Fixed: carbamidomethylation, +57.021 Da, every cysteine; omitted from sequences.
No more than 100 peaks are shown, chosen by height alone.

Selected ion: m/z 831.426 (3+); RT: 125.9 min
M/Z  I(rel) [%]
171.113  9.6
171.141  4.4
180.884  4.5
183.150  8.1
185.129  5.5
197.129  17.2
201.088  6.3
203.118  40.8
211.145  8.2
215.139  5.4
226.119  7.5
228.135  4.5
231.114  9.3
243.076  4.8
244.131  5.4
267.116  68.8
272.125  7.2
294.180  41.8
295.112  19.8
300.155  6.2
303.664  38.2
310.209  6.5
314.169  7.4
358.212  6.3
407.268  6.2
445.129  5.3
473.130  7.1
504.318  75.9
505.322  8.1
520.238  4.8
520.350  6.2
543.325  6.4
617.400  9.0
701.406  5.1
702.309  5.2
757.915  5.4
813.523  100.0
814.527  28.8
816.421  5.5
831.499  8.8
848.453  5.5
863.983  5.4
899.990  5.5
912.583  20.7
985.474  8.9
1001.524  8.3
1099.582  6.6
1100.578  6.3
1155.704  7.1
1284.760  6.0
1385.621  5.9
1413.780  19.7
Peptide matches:
  M[+15.9949]FGDDLAAEIEEDKVPVLPIFK (99%)
Chemical formula: C114H178N24O36S
Matched intensity: 71%
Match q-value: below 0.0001
Source protein: Phosphoribosylformylglycinamidine cyclo-ligase (purM, Q8DWL1)
Position in protein: 259-280
Interpreted peaks: 294.180 y2; 407.268 y3; 504.318 y4; 617.400 y5; 813.523 y7; 912.583 y8; 1155.704 y10; 1284.760 y11; 1413.780 y12; 863.983 y15^2; 1099.582 y20^2; 295.112 b2; 231.114 b2-CH4SO; 702.309 b7-CH4SO; 267.116 a2; 183.150 int. LP-CO; 185.129 int. LA; 197.129 int. VP; 201.088 int. AE; 211.145 int. LP; 272.125 int. AAE; 300.155 int. DLA; 310.209 int. PVL; 314.169 int. AEI; 358.212 int. PIF; 520.350 int. PVLPI; 505.322 y4 isotope; 814.527 y7 isotope

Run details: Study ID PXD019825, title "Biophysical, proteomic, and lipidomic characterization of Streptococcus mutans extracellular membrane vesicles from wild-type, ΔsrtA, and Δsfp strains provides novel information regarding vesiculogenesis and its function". The sample was taken from Streptococcus mutans serotype C. Experimental condition: material: cytoplasmic membrane; medium: Terleckyj defined medium; genotype: wild type. The enzyme used for digestion was trypsin. The spectra were recorded on Q Exactive HF.